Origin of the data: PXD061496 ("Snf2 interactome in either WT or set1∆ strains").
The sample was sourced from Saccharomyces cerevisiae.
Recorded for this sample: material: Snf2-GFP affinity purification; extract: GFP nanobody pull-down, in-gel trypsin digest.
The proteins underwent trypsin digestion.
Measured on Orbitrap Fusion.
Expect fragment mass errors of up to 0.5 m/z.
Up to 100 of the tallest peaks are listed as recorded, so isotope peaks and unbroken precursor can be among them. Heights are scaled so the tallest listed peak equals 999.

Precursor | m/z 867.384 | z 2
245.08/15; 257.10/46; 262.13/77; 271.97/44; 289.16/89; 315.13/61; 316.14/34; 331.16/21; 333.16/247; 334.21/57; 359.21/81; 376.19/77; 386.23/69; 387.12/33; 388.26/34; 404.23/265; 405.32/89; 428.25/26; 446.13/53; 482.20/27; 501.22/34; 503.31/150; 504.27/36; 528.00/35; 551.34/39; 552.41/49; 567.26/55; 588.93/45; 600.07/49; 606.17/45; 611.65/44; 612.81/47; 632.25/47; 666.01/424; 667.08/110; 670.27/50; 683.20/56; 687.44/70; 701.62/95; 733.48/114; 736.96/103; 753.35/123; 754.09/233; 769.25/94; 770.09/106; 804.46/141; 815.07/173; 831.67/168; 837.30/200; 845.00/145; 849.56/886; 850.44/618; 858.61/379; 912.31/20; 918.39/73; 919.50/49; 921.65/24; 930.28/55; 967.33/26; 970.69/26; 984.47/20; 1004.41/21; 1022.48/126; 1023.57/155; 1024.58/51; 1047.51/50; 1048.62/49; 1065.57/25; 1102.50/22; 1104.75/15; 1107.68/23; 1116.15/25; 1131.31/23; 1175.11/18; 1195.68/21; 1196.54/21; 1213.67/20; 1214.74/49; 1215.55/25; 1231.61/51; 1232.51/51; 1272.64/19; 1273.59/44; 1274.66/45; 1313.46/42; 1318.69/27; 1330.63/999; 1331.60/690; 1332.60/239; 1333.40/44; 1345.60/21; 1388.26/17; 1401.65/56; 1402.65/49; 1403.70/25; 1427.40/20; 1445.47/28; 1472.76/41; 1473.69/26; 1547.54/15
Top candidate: FNAAPE[Carbamidomethyl]ENATEGPSDK
ID confidence: 75%
What each peak is: 1330.63 [y12], 1331.60 [y12 iso1], 666.01 [y12^2], 858.61 [p-H2O^2], 404.23 [b4], 333.16 [b3], 503.31 [y5], 804.46 [y8], 733.48 [y7], 736.96 [y14^2], 701.62 [y13^2], 405.32 [b4 iso1], 376.19 [a4], 918.39 [y9], 687.44 [b6], 386.23 [b4-H2O], 315.13 [b3-H2O], 1401.65 [y13], 446.13 [y4], 1231.61 [b11], 670.27 [b6-NH3], 1047.51 [y10], 1402.65 [y13 iso1], 919.50 [y9 iso1], 632.25 [y6], 504.27 [y5 iso1], 501.22 [b5], 428.25 [y4-H2O], 1102.50 [b10], 331.16 [y3-H2O], 984.47 [b9-NH3]